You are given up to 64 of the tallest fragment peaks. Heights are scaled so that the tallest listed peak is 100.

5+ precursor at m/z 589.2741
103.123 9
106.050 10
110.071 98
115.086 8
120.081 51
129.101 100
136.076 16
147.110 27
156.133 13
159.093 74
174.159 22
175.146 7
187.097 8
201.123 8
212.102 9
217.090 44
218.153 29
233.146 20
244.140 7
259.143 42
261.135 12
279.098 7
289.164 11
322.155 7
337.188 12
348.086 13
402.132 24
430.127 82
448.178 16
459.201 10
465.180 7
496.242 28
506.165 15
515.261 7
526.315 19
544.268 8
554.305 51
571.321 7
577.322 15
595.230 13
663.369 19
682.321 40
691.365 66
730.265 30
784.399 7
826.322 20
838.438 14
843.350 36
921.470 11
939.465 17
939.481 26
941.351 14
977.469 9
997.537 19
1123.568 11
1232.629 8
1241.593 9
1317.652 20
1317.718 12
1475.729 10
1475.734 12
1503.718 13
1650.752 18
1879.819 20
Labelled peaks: 110.07 -> imm. H; 120.08 -> imm. F; 129.10 -> y1-H2O; 136.08 -> imm. Y; 147.11 -> y1; 159.09 -> imm. W; 201.12 -> y2-NH3; 212.10 -> int. PN; 218.15 -> y2; 279.10 -> int. YD; 465.18 -> int. WYD; 496.24 -> y4; 554.31 -> b5; 663.37 -> a6; 682.32 -> y5; 691.37 -> b6; 838.44 -> b7; 921.47 -> b8-H2O; 939.48 -> b8; 1123.57 -> b10; 1317.65 -> b12; 1475.73 -> a13; 1503.72 -> b13; 1650.75 -> b14; 1879.82 -> b16
Potential peptides: {"NRPSVHFTPSHGWM(ox)NDPNGLWYDAK": "highly likely", "NRPSVHFTPSHGWMNDP(ox)NGLWYDAK": "less likely"}
The peaks do not settle the modification site.
Calculated monoisotopic mass: 2941.3354 Da | Error: -0.5 ppm | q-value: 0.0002

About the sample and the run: Protease used: trypsin.